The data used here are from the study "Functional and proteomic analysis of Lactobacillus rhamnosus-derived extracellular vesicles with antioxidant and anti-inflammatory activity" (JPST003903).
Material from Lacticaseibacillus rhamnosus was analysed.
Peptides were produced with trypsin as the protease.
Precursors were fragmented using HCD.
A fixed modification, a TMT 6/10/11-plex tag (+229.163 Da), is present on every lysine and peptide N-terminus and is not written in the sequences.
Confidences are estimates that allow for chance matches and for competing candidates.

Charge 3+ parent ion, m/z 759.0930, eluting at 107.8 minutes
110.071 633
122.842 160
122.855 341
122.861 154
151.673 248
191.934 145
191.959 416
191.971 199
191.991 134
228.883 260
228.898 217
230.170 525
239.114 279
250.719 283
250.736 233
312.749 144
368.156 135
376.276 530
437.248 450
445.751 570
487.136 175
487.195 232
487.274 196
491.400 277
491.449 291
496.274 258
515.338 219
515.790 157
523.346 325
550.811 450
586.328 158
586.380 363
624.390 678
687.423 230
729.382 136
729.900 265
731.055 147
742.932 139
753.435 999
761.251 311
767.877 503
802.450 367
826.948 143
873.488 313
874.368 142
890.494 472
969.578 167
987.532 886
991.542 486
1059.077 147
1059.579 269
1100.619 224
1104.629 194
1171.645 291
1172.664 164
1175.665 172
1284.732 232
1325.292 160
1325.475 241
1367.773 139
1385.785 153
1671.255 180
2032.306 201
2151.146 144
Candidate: TLAATDANLALTHETFK - almost certain
Mods: only the fixed ones | Monoisotopic mass: 2274.2625 Da | Intensity explained: 53% | Backbone bonds with an ion: 14 of 16 | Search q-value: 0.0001 | Precursor neutral mass: 2274.257 Da
Peak assignments: H immonium (110.071), cleaved tag (230.170), internal-TH (239.114), internal-THE (368.156), y1 (376.276), y5(2+) (445.751), y6-H2O(2+) (487.274), y6(2+) (496.274), b3 (515.338), y2 (523.346), b4 (586.380), y3 (624.390), b5 (687.423), y4 (753.435), b6 (802.450), b7 (873.488), y5 (890.494), b8 (987.532), y6 (991.542), b9 (1100.619), y7 (1104.629), b10 (1171.645), y8 (1175.665), b11 (1284.732), b12-H2O (1367.773), b12 (1385.785)